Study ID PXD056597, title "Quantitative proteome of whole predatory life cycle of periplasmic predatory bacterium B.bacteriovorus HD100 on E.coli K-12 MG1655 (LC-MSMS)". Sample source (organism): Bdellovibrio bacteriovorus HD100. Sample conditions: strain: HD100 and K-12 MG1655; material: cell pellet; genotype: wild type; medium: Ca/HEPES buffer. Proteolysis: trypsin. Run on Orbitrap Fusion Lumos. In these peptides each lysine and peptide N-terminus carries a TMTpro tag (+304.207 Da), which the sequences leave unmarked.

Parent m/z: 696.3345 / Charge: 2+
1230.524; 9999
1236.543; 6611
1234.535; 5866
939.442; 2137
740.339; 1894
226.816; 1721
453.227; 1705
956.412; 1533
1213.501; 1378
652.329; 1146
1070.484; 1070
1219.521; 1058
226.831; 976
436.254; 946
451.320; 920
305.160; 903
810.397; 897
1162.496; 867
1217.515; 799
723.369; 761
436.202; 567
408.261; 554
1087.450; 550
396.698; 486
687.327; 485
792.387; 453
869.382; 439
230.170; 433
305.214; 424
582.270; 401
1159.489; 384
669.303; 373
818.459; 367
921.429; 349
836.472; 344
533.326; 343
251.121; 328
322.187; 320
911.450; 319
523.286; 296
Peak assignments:
| m/z | ion |
|---|---|
| 305.160 | y2-NH3 |
| 305.214 | tag ion |
| 322.187 | y2 |
| 408.261 | a1 |
| 436.202 | y3-NH3 |
| 436.254 | b1 |
| 453.227 | y3 |
| 523.286 | b2 |
| 582.270 | y4 |
| 652.329 | b3 |
| 669.303 | y5 |
| 687.327 | precursor-H2O(2+) |
| 723.369 | b4 |
| 740.339 | y6 |
| 792.387 | b5-H2O |
| 810.397 | b5 |
| 869.382 | y7 |
| 911.450 | a6 |
| 921.429 | b6-H2O |
| 939.442 | b6 |
| 956.412 | y8 |
| 1070.484 | b7 |
ID: MSEASEMFR, high, 99%
Formula: C52[13C]7H95N13[15N]2O19S2
Explained intensity: 35%
Backbone bonds with an ion: 7 of 8
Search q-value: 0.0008
Protein match: Sigma factor sigB regulation protein rsbU (rsbU, Q6MKI6)
Location: 180-188
Measured neutral mass: 1390.654 Da
Residues the ladder does not order: F8-R9